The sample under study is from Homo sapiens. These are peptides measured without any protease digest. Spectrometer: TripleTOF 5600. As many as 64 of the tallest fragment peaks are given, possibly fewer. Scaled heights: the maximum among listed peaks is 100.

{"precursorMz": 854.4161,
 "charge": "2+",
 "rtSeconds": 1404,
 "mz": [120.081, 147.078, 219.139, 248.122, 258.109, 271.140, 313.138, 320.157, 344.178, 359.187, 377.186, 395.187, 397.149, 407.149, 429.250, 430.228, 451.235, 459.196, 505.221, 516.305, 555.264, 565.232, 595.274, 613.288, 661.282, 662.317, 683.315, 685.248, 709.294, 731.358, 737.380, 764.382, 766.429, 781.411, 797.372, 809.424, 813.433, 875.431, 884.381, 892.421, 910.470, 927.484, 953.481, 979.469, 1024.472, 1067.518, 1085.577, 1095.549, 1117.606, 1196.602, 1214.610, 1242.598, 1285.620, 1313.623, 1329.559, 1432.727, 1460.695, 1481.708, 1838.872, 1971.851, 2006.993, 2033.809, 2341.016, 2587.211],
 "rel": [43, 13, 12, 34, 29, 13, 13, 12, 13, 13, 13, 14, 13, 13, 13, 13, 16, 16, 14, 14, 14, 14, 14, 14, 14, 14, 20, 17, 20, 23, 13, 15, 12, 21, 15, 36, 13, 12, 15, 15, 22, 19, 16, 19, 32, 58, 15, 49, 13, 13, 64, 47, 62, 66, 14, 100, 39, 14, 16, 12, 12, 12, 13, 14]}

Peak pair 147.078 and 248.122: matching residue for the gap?
The residue mass of threonine (T) is 101.048, which matches the gap of 101.044.

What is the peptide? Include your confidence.
MARVSTYTNAFAFTQ - 0.99

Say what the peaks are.
120.081: Imm-F, 147.078: y1, 248.122: y2, 320.157: int. AFT, 359.187: b3, 377.186: y3-H2O, 395.187: y3, 595.274: y5-H2O, 613.288: y5, 781.411: a7, 809.424: b7, 892.421: b8-H2O, 910.470: b8, 1024.472: b9, 1067.518: a10, 1095.549: b10, 1214.610: a11, 1242.598: b11, 1285.620: a12, 1313.623: b12, 1460.695: b13

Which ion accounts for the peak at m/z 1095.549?
m/z 1095.549 is labelled b10, which refers to the first 10 residues (MARVSTYTNA), charge 1+.

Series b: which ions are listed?
b3, b7, b8, b9, b10, b11, b12 and b13.